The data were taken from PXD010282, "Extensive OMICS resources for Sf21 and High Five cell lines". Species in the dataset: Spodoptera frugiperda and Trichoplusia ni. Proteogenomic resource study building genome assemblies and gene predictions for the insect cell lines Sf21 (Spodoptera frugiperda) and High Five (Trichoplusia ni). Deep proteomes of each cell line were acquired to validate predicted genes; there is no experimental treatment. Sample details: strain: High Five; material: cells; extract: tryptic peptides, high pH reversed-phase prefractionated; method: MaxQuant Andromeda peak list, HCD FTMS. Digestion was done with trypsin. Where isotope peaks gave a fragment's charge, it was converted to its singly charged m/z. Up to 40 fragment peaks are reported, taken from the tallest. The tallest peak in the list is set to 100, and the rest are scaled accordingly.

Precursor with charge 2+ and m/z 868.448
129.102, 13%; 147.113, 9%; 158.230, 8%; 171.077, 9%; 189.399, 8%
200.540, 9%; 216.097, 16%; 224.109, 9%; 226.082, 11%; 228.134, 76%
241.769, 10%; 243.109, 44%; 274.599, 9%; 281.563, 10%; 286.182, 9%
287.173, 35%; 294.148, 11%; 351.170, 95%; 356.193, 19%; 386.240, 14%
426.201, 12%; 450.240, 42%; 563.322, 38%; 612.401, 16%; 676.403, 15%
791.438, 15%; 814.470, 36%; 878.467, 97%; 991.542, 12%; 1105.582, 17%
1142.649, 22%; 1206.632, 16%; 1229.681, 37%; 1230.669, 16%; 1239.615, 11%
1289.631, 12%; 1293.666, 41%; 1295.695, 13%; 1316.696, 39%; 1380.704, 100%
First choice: INQSSTNLSDLLVGM(ox)K
Estimated confidence: very high, 99%
Elemental formula: C72H126N20O27S
Theoretical neutral mass: 1734.8822 Da
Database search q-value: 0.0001
Source protein: Small ribosomal subunit protein mS31 (LOC113501796, A0A7E5WDV3)
Measured neutral mass: 1734.881 Da
Order not shown by the fragments: I1-N2
Assigned peaks:
1380.704	y13+
878.467	y8+
351.170	y3+
228.134	b2+
243.109	internal NQ
450.240	y4+
1293.666	y12+
563.322	y5+
1229.681	y12-CH4SO+
814.470	y8-CH4SO+
287.173	y3-CH4SO+
356.193	b3+
1105.582	y10+
216.097	internal QS
1206.632	y11+
676.403	y6+
791.438	y7+
386.240	y4-CH4SO+
129.102	y1-H2O+
991.542	y9+
426.201	b4-NH3+
294.148	y2+
147.113	y1+